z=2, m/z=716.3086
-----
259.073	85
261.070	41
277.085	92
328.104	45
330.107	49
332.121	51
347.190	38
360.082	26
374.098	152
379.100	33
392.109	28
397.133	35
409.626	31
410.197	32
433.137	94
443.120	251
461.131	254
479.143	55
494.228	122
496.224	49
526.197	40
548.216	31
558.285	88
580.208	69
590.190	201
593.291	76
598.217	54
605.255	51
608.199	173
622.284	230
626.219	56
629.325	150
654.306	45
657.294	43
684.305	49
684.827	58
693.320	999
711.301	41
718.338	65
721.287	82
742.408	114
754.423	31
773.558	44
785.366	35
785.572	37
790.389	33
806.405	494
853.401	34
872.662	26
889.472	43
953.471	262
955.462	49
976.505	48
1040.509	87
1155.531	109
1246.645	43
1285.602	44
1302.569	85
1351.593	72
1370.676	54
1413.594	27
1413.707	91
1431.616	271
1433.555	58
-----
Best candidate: EM(+15.99)DSFLAQM(+15.99)EAK [99%]
Modifications: oxidation on M2 and oxidation on M9; Formula: C59H94N14O23S2; Calculated monoisotopic mass: 1430.6058 Da; Precursor mass error: -2.2 ppm; Share of listed intensity explained: 65%; Backbone bonds with an ion: 9 of 11; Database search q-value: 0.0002
Marked peaks: 347.190: y3; 494.228: y4; 622.284: y5; 693.320: y6; 806.405: y7; 953.471: y8; 1040.509: y9; 1155.531: y10; 1302.569: y11; 277.085: b2; 392.109: b3; 479.143: b4; 558.285: y5-CH4SO; 605.255: y5-NH3; 629.325: y6-CH4SO; 742.408: y7-CH4SO; 889.472: y8-CH4SO; 976.505: y9-CH4SO; 259.073: b2-H2O; 374.098: b3-H2O; 461.131: b4-H2O; 608.199: b5-H2O; 721.287: b6-H2O; 684.305: p-CH4SO++; 1431.616: p

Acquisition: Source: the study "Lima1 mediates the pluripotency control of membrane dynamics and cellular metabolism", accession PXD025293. Biological source: Mus musculus. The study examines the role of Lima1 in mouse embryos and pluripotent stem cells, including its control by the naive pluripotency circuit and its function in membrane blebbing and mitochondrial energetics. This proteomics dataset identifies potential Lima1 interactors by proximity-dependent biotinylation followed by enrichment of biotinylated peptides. Recorded for this sample: treatment: proximity-dependent biotinylation of Lima1 interactors; extract: anti-biotin antibody enrichment of biotinylated peptides. Enzyme: trypsin. Instrument used: timsTOF Pro. Note that fragments of known charge are reported as if singly charged.